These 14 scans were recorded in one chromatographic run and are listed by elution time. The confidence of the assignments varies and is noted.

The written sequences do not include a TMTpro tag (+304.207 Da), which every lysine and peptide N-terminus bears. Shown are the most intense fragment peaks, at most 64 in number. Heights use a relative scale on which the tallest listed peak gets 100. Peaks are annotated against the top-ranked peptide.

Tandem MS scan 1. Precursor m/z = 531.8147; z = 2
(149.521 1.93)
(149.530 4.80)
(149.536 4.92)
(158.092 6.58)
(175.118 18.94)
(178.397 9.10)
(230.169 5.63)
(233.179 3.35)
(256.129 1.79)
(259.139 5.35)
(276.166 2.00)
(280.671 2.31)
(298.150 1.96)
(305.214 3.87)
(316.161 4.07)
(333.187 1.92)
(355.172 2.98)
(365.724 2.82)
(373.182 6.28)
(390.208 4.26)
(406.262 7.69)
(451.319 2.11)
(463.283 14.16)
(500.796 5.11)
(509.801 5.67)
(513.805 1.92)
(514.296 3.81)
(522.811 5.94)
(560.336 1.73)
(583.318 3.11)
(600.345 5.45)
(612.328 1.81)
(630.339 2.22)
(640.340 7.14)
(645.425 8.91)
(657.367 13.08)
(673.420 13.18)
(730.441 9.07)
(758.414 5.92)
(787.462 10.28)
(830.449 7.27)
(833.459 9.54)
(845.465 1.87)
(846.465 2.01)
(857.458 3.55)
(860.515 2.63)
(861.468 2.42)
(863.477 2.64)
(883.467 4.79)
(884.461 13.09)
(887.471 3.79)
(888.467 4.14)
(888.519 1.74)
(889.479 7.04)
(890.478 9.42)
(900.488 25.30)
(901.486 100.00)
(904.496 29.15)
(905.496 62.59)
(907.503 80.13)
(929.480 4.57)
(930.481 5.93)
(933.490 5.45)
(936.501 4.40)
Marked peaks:
y1-NH3	158.09
y1	175.12
y2-NH3	259.14
y2	276.17
whole tag	305.21
y3-NH3	316.16
y3	333.19
y4-NH3	373.18
y4	390.21
b1	406.26
b2	463.28
precursor-H2O²⁺	522.81
b3	560.34
y6-NH3	583.32
y6	600.35
y7-NH3	640.34
a4	645.43
y7	657.37
b4	673.42
b5	730.44
b6	787.46
Top hit: TGPLGGTR (prob. 99%)

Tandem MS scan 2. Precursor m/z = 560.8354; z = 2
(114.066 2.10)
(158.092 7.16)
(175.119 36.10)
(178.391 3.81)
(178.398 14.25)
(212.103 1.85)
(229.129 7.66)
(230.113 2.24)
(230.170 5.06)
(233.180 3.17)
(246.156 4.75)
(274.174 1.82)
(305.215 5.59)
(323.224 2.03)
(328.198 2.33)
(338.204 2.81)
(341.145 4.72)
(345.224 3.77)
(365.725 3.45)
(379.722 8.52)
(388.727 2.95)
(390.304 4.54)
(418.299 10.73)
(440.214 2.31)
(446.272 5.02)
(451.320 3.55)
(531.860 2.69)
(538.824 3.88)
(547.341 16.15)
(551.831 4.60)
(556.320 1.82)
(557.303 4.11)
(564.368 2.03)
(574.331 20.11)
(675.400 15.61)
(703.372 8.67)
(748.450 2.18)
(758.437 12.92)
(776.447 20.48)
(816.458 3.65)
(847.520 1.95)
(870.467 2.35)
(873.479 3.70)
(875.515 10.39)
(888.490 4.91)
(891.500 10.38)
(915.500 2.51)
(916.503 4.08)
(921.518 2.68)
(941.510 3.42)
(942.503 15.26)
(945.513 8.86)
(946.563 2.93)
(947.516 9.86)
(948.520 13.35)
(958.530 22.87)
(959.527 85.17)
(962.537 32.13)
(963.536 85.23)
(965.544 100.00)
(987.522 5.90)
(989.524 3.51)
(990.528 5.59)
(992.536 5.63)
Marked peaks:
y1-NH3	158.09
y1	175.12
y2-NH3	229.13
y2	246.16
whole tag	305.22
y3-NH3	328.20
y3	345.22
a1	390.30
b1	418.30
y4	446.27
b2	547.34
precursor-H2O²⁺	551.83
y5-H2O	556.32
y5-NH3	557.30
y5	574.33
b3	675.40
y6	703.37
a4	748.45
b4-H2O	758.44
b4	776.45
a5	847.52
b5	875.52
Top hit: LEQTVAR (prob. 99%)

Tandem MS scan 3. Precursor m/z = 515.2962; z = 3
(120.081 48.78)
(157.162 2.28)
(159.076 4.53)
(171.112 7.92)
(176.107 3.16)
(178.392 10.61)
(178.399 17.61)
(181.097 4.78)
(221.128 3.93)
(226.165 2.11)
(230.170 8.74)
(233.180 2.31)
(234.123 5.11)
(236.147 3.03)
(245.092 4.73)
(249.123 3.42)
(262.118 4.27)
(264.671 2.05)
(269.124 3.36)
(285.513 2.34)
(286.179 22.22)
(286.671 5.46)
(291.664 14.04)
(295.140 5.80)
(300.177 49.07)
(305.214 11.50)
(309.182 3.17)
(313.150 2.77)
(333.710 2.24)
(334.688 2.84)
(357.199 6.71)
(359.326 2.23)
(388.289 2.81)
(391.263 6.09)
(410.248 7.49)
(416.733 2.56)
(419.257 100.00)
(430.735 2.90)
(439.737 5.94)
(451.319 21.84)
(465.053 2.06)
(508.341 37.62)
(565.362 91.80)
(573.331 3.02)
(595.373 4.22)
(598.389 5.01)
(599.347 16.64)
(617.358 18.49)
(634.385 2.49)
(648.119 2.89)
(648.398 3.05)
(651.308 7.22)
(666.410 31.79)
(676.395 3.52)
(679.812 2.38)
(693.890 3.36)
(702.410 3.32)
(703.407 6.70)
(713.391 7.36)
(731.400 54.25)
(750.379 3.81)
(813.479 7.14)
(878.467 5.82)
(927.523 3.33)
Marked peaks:
Imm-F	120.08
int TG	159.08
int FT-CO	221.13
y1²⁺	226.17
int NF-CO	234.12
int FT	249.12
int NF	262.12
int PTN-H2O	295.14
whole tag	305.21
int PTN	313.15
y4²⁺	333.71
a1	391.26
b1	419.26
y1	451.32
y2	508.34
y3	565.36
b3-H2O	599.35
b3	617.36
y4-H2O	648.40
y4	666.41
a4	703.41
b4-H2O	713.39
b4	731.40
y5	813.48
b5	878.47
y6	927.52
Top hit: NPTNFTGGK (prob. 99%)

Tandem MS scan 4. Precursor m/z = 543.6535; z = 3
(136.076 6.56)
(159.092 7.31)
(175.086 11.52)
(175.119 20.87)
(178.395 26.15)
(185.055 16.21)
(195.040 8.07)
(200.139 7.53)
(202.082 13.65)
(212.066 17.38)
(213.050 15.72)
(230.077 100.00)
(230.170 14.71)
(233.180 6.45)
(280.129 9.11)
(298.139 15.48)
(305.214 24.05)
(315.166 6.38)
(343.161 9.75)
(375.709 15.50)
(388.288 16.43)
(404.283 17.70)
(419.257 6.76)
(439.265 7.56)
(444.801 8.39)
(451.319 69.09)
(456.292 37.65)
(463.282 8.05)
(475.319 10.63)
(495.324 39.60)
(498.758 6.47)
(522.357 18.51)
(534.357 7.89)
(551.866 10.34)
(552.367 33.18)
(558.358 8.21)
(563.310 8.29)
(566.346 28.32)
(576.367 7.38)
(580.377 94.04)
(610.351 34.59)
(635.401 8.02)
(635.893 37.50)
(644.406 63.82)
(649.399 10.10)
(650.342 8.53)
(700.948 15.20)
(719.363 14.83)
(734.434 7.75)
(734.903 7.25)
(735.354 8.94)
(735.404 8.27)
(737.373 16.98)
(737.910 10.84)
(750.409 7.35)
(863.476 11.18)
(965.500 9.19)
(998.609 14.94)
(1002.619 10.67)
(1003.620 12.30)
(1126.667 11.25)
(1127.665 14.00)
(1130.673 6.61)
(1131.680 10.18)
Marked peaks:
whole tag	305.21
b1	419.26
y1	451.32
y2-H2O	534.36
y2	552.37
b3	563.31
b4	650.34
b5-H2O	719.36
b5	737.37
Top hit: NSGSSLNLTK (prob. 90%)

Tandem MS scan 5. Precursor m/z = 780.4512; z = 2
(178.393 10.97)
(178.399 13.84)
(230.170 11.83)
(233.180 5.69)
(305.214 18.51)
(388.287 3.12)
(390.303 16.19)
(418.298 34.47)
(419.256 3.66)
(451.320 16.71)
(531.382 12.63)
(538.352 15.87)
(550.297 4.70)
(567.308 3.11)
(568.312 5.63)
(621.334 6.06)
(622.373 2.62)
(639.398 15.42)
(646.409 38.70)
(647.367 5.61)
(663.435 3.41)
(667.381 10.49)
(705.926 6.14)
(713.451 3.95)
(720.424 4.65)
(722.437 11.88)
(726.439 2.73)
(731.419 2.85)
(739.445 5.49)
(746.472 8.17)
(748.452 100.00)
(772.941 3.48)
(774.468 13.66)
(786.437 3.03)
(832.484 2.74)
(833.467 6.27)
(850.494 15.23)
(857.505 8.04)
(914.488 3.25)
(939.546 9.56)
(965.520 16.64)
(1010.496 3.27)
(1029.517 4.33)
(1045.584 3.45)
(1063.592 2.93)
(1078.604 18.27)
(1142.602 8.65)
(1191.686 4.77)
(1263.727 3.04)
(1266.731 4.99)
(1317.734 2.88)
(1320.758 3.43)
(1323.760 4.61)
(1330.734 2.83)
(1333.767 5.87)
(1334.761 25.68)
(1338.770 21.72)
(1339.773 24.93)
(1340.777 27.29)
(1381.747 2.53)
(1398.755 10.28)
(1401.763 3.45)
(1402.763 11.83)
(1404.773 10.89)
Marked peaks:
whole tag	305.21
a1	390.30
b1	418.30
y1	451.32
b2	531.38
y2	538.35
y3-NH3	622.37
y3	639.40
b3	646.41
y4-CH4SO	722.44
a4	746.47
precursor-CH4SO²⁺	748.45
b4	774.47
y4	786.44
y5-CH4SO	850.49
b5-CH4SO	857.51
y5	914.49
y6-CH4SO	965.52
y6	1029.52
b7-CH4SO	1045.58
y7-CH4SO	1078.60
y7	1142.60
Top hit: ILDQM(ox)TSK (prob. 99%)

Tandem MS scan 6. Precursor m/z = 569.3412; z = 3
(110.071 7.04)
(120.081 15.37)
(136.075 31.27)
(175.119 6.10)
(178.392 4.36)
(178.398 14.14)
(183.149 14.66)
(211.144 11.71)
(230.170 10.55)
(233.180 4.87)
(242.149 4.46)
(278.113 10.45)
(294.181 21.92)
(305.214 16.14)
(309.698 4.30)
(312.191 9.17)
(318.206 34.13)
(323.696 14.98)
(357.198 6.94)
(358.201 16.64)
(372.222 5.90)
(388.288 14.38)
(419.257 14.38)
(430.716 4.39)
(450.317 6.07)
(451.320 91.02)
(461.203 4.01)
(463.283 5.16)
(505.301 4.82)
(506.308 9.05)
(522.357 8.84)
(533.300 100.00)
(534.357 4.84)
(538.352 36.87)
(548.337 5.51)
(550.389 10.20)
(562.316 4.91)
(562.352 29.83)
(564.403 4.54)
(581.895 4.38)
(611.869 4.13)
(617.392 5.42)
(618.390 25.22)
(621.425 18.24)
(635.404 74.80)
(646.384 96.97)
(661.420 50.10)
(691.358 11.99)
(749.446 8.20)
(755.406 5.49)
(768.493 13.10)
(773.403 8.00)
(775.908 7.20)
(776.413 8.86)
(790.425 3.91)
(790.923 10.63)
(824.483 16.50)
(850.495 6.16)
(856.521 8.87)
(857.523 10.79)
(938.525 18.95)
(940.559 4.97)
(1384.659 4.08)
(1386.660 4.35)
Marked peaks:
int LP-CO	183.15
int LP	211.14
int PLT-H2O	294.18
whole tag	305.21
int PLT	312.19
y3²⁺	318.21
b1	419.26
y1	451.32
a2	505.30
b2	533.30
y2	538.35
y3-H2O	617.39
a3	618.39
y3	635.40
b3	646.38
y4	749.45
y5	850.50
b5	856.52
Top hit: NNLPLTNPSK (prob. 99%)

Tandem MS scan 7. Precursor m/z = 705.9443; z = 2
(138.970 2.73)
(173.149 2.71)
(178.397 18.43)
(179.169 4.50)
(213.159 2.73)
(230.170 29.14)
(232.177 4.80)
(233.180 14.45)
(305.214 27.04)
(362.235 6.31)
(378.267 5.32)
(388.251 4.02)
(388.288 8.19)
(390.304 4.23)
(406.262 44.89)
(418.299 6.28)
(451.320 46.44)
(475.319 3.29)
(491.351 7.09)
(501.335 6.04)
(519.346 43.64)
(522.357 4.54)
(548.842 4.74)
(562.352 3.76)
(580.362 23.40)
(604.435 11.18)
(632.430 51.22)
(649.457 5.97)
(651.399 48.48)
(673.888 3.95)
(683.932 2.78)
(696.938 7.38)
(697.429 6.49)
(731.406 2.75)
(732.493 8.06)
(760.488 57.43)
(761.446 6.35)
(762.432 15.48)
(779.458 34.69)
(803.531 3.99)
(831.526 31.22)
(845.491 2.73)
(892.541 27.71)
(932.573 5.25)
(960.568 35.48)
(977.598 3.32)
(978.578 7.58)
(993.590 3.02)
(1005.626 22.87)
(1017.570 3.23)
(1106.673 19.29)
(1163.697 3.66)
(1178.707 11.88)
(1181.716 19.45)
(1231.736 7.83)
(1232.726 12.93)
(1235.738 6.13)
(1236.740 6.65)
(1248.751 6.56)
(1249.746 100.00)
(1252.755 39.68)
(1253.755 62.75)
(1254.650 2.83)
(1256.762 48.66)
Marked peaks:
whole tag	305.21
a1	390.30
b1	418.30
y1	451.32
y2	522.36
precursor-H2O²⁺	696.94
precursor-NH3²⁺	697.43
a6	932.57
b6	960.57
y6	993.59
Top hit: IQETLAK (prob. 40%)

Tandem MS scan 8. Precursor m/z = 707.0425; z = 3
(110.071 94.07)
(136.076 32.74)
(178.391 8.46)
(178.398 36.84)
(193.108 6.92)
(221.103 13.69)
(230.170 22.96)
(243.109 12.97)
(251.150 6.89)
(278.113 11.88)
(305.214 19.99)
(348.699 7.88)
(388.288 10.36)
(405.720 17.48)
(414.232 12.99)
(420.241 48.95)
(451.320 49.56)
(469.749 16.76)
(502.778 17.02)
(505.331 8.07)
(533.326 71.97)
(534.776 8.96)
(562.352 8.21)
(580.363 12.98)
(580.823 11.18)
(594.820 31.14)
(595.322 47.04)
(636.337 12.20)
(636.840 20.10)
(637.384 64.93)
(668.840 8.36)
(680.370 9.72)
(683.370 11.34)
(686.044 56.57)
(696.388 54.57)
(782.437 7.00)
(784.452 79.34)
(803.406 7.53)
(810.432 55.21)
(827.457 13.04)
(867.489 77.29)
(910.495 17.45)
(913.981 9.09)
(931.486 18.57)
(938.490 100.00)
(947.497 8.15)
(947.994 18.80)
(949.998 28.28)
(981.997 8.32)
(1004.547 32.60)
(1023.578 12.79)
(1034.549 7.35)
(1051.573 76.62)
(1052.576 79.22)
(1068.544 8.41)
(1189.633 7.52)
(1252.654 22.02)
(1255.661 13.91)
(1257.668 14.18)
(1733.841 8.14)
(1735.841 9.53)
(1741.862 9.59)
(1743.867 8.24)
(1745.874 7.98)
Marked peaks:
Imm-H	110.07
Imm-Y	136.08
int NQ	243.11
int LH	251.15
int YN	278.11
whole tag	305.21
b1	420.24
y1	451.32
y6-CH4SO²⁺	502.78
a2	505.33
b2	533.33
y6²⁺	534.78
y2-H2O	562.35
y2	580.36
b7²⁺	594.82
y3	637.38
b3	696.39
a4	782.44
y4	784.45
b4	810.43
y5-CH4SO	867.49
a5	910.50
y5	931.49
b5	938.49
y6-CH4SO	1004.55
a6	1023.58
b6-NH3	1034.55
b6	1051.57
b6 M+1	1052.58
y6	1068.54
Top hit: DIYNQLHM(ox)FGEK (prob. 99%)

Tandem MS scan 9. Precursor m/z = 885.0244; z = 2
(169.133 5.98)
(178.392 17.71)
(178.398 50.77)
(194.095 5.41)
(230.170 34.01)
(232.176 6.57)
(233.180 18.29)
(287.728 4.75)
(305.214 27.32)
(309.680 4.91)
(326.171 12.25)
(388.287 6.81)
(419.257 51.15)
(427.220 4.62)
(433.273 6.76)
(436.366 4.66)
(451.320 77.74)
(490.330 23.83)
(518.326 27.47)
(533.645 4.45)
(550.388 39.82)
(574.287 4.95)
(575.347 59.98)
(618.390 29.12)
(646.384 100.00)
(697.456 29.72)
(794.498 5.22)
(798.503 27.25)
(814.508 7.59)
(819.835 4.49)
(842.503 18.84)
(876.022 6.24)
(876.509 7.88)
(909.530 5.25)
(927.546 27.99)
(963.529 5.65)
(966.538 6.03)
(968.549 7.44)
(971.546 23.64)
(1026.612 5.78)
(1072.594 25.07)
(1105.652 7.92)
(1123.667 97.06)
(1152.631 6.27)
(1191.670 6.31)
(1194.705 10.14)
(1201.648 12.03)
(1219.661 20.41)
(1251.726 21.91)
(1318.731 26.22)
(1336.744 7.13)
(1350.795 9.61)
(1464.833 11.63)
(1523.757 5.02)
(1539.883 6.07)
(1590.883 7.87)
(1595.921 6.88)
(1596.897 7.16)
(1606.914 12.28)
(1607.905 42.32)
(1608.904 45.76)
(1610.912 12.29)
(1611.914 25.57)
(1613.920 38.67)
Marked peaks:
whole tag	305.21
int PVE	326.17
b1	419.26
int PVET	427.22
y1	451.32
a2	490.33
b2	518.33
y2	550.39
int PVETF	574.29
b3	575.35
a4	618.39
b4	646.38
y3	697.46
y4	798.50
a6	814.51
b6	842.50
precursor-H2O²⁺	876.02
precursor-NH3²⁺	876.51
y5-H2O	909.53
y5	927.55
b7	971.55
y6	1026.61
b8	1072.59
y7-H2O	1105.65
y7	1123.67
a9	1191.67
y8	1194.71
b9-H2O	1201.65
b9	1219.66
y9	1251.73
b10	1318.73
y10	1350.80
Top hit: NVGAPVETFVK (prob. 99%)

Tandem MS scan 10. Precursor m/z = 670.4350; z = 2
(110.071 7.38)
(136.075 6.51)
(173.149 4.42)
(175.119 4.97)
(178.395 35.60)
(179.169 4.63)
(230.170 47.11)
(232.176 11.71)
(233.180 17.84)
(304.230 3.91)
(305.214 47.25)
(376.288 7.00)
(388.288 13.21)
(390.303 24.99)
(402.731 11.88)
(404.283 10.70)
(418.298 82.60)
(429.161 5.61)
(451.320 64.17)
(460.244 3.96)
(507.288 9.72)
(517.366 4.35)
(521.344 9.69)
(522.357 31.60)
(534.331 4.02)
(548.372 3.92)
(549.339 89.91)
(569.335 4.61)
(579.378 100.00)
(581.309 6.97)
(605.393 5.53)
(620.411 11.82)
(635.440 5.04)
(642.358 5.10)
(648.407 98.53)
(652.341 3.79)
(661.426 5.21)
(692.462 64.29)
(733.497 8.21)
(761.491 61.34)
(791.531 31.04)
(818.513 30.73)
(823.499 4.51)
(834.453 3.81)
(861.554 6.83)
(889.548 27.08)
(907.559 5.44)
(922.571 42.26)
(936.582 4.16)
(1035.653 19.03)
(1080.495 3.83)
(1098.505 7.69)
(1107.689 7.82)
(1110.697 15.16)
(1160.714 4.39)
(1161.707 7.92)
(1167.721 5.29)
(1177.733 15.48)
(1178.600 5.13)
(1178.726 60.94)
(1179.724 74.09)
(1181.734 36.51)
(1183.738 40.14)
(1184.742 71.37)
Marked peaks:
whole tag	305.21
a1	390.30
b1	418.30
y1	451.32
a2	521.34
y2	522.36
b2	549.34
y3	579.38
a3	620.41
b3	648.41
precursor-H2O²⁺	661.43
y4	692.46
a4	733.50
b4	761.49
y5	791.53
b5	818.51
a6	861.55
b6	889.55
y6	922.57
Top hit: LMVIGAK (prob. 99%)

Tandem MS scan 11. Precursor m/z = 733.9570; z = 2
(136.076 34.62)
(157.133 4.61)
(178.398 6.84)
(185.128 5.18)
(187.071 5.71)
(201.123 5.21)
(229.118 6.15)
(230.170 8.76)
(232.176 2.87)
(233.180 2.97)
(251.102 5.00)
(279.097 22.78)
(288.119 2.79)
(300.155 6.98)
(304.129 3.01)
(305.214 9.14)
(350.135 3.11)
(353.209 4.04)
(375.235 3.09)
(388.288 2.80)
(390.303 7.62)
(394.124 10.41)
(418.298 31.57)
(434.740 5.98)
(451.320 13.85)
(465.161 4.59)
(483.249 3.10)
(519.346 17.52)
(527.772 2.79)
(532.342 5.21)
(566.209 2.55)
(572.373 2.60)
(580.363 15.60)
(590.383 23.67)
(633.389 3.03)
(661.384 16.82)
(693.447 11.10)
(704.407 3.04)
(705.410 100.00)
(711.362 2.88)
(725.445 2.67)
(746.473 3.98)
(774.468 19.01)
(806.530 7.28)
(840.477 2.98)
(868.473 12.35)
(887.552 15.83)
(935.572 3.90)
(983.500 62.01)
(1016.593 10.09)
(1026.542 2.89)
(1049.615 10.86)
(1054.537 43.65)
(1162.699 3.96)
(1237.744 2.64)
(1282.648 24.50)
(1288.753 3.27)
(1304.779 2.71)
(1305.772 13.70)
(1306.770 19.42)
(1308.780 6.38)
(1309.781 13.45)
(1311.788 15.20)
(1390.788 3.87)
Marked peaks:
whole tag	305.21
a1	390.30
b1	418.30
y1	451.32
b2	532.34
y2	580.36
a3	633.39
b3	661.38
y3	693.45
precursor-NH3²⁺	725.45
a4	746.47
b4	774.47
y4	806.53
b5	887.55
y5	935.57
b6	1016.59
y6	1049.62
Top hit: LNELIEK (prob. 98%)

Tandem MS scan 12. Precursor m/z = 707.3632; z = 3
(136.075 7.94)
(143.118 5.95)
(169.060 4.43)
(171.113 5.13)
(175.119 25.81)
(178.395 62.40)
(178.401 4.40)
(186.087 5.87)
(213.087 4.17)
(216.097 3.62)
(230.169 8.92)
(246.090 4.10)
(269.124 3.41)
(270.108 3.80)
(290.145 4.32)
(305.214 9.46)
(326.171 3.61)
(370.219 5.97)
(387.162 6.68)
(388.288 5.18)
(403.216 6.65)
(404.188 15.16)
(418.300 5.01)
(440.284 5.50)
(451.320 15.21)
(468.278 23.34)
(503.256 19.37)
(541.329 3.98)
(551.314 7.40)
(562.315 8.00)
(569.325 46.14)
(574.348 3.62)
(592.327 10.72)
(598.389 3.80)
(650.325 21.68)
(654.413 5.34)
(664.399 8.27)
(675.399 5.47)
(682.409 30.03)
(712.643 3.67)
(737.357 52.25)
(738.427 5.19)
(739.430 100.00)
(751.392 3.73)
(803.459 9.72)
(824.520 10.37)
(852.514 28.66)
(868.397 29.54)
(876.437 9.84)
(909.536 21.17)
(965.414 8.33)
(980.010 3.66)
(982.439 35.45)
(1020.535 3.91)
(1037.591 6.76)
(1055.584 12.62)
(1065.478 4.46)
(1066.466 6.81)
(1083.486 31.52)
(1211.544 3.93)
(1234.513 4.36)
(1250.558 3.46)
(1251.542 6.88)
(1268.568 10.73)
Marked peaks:
Imm-Y	136.08
int IG-CO	143.12
int IG	171.11
y1	175.12
int GQ	186.09
int TN	216.10
int NM	246.09
y2	290.15
whole tag	305.21
y3-NH3	387.16
y3	404.19
a1	440.28
b1	468.28
y4	503.26
a2	541.33
b2-H2O	551.31
b2	569.33
y5	650.33
a3	654.41
b3-H2O	664.40
b3	682.41
y6	737.36
b4	739.43
a5	824.52
b5	852.51
y7	868.40
b6	909.54
y8-NH3	965.41
y8	982.44
b7	1037.59
y9-H2O	1065.48
y9-NH3	1066.47
y9	1083.49
y10	1211.54
y11-H2O	1250.56
y11-NH3	1251.54
y11	1268.57
Top hit: YTIGLGQTNMSFVNDR (prob. 99%)

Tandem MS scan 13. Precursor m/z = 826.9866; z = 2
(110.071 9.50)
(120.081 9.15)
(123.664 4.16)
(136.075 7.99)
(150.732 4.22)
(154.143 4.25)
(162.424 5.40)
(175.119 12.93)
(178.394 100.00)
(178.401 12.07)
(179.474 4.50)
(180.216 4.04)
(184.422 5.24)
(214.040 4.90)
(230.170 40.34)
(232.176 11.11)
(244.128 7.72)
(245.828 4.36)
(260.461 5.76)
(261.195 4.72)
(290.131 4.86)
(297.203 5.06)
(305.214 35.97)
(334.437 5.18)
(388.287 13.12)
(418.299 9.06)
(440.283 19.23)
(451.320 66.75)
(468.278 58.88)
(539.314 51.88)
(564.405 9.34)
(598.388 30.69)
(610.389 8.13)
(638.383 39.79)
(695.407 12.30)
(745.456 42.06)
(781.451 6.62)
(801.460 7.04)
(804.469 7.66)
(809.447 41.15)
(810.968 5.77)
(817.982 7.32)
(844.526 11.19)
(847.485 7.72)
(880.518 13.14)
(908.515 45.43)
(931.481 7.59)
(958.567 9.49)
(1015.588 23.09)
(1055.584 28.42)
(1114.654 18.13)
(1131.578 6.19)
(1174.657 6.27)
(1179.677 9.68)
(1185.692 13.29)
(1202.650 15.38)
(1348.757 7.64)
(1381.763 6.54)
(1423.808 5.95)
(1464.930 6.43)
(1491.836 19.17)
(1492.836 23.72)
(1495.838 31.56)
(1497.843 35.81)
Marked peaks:
Imm-F	120.08
Imm-Y	136.08
whole tag	305.21
a1	440.28
y1	451.32
b1	468.28
b2	539.31
y2	598.39
a3	610.39
b3	638.38
b4	695.41
y3	745.46
a5	781.45
b5	809.45
precursor-H2O²⁺	817.98
y4	844.53
a6	880.52
b6	908.52
y5	958.57
y6	1015.59
b7	1055.58
y7	1114.65
a8	1174.66
y8	1185.69
b8	1202.65
Top hit: YAVGNVFFK (prob. 99%)

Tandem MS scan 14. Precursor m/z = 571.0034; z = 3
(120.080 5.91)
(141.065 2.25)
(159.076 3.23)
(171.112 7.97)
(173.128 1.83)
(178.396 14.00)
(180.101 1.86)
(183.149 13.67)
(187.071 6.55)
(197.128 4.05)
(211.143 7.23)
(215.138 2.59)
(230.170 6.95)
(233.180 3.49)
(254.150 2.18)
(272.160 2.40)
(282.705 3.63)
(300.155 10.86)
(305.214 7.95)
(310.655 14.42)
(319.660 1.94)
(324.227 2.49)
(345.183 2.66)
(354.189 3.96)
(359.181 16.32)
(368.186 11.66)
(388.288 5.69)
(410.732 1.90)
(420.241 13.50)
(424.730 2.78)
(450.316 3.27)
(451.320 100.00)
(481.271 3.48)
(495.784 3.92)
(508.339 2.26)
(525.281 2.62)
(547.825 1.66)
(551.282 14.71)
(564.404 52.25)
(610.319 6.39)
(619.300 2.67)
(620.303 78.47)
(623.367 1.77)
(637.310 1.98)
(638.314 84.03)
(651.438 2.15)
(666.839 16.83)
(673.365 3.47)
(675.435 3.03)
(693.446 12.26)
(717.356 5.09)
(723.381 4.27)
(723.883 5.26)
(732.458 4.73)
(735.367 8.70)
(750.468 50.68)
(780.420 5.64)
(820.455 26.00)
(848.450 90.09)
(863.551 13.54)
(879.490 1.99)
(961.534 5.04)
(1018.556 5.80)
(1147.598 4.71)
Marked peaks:
int GE-CO	159.08
int LG	171.11
int PI-CO	183.15
int GE	187.07
int PI	211.14
y2²⁺	282.71
int LGE	300.16
whole tag	305.21
int PIL	324.23
b1	420.24
y1	451.32
b2	551.28
y2	564.40
a3	610.32
b3-H2O	620.30
b3	638.31
y3-H2O	675.44
y3	693.45
b4-H2O	717.36
y4-H2O	732.46
b4	735.37
y4	750.47
a5	820.46
b5	848.45
y5	863.55
b6	961.53
b7	1018.56
b8	1147.60
Top hit: DMSPILGELK (prob. 99%)

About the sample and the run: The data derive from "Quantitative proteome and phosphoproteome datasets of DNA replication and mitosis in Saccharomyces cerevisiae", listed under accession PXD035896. Species: Saccharomyces cerevisiae. Cells harvested by centrifugation, rinsed with 20% TCA, digested, TMT-labelled and multiplexed; proteome and phosphopeptide-enriched fractions analysed on Orbitrap Fusion Lumos and Orbitrap Eclipse. Conditions of this sample: strain: W303; material: cells; genotype: wild type; medium: YEPD (yeast extract, peptone, glucose); method: TMT isobaric labelling. Proteins were digested with trypsin. Frag. method: HCD.